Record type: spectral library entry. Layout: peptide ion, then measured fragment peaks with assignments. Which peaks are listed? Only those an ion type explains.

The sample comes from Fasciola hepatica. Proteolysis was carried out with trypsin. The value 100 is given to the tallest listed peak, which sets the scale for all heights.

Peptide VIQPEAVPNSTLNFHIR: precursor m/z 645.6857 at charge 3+
  175.117		8 [y1]
  185.168		12 [a2]
  213.160		15 [b2]
  298.138		26 [int. PEA]
  341.220		21 [b3]
  574.966		9 [y15 3+]
  649.354		9 [y11 2+]
  686.360		21 [y5]
  797.935		26 [y14 2+]
  799.462		11 [y6]
  852.947		14 [y15-H2O 2+]
  900.518		5 [y7]
  1181.587		8 [y10-NH3]
  1198.635		32 [y10]
  1368.716		5 [y12]
  1594.809		100 [y14]
  1705.848		23 [y15-NH3]
  1722.900		16 [y15]
Assignment confidence: very strong, 99%

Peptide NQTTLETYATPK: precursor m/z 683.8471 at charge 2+
  226.085		26 [b2-NH3]
  243.109		80 [b2]
  244.168		37 [y2]
  326.143		5 [b3-H2O]
  327.134		9 [b3-NH3]
  344.153		22 [b3]
  345.211		24 [y3]
  398.240		7 [y4-H2O]
  416.249		7 [y4]
  427.196		17 [b4-H2O]
  540.275		7 [b5-H2O]
  579.310		9 [y5]
  669.316		6 [b6-H2O]
  680.364		29 [y6]
  791.407		7 [y7-H2O]
  809.408		66 [y7]
  922.482		22 [y8]
  1005.533		14 [y9-H2O]
  1023.536		55 [y9]
  1106.557		11 [y10-H2O]
  1124.595		100 [y10]
  1366.689		59 [precursor]
Assignment confidence: very strong, 99%